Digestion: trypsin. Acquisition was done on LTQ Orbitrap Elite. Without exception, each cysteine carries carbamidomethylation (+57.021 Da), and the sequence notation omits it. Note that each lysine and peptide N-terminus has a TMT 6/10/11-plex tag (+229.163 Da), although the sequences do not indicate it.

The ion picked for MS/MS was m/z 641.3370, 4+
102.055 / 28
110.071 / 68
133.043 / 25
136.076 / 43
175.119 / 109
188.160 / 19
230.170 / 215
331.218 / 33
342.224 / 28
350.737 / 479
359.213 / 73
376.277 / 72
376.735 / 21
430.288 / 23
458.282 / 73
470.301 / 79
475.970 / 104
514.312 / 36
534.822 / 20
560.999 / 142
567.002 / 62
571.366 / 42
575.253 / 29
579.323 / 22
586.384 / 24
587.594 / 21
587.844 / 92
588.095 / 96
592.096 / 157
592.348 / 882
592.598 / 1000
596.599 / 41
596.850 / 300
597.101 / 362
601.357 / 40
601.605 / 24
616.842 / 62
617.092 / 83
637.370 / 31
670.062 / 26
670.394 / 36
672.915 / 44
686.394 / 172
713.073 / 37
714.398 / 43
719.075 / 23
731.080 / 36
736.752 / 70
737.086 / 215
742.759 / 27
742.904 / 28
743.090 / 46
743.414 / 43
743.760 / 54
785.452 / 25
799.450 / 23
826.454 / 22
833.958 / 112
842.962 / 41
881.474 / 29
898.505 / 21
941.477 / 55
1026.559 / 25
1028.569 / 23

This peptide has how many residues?
Residues: 16.

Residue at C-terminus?
The residue is arginine (R).

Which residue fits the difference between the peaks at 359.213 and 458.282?
That is a gap of 99.069, so it matches valine (V) (residue mass 99.068).

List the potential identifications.
EVLDAS[Phospho]DKEGLS[Phospho]PAKR (confidence 0.99)

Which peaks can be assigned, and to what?
102.055 immonium E, 175.119 y_1, 230.170 whole tag, 331.218 a_1, 342.224 y_4-NH3(2+), 350.737 y_4(2+), 359.213 b_1, 430.288 a_2, 458.282 b_2, 470.301 y_7-H3PO4(2+), 534.822 y_8-H3PO4(2+), 571.366 b_3, 586.384 y_3-NH3, 616.842 precursor-H3PO4(4+), 617.092 precursor-H3PO4(4+) iso1, 686.394 b_4, 714.398 b_9-H3PO4(2+), 742.904 b_10-H3PO4(2+), 799.450 b_11-H3PO4(2+), 826.454 b_6-H3PO4, 941.477 b_7-H3PO4

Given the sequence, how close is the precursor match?
The expected m/z is 641.3351, making the error +3.0 ppm.